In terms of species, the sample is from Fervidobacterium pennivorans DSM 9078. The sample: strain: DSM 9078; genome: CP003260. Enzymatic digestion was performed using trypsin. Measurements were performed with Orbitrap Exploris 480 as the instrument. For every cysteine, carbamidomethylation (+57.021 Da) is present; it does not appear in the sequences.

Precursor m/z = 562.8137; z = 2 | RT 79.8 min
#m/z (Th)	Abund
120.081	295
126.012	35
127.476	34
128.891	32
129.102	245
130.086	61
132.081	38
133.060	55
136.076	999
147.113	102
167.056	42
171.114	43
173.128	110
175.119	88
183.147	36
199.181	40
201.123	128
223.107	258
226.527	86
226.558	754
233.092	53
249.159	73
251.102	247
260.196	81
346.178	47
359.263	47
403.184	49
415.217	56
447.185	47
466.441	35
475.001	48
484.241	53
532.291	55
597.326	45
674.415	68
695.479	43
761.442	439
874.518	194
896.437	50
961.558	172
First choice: YSISLSDVLK, 99%
Chemical formula: C51H85N11O17
Theoretical neutral mass: 1123.6125 Da
Mass error: +0.3 ppm
Bonds covered: 7 of 9
From protein: Glycosyl transferase (Ferpe_0112, H9U9T0)
Observed mass: 1123.613 Da
Residues whose order the peaks leave open: L5-D7
Peak identities:
- y1, 147.113
- y2, 260.196
- y3, 359.263
- y6, 674.415
- y7, 761.442
- y8, 874.518
- y9, 961.558
- b2, 251.102
- y1-H2O, 129.102
- y1-NH3, 130.086
- b2-H2O, 233.092
- b3-H2O, 346.178
- a2, 223.107
- internal-SI-CO, 173.128
- internal-SI, 201.123
- internal-SLSD, 403.184
- internal-LSDV, 415.217
- imm(Y), 136.076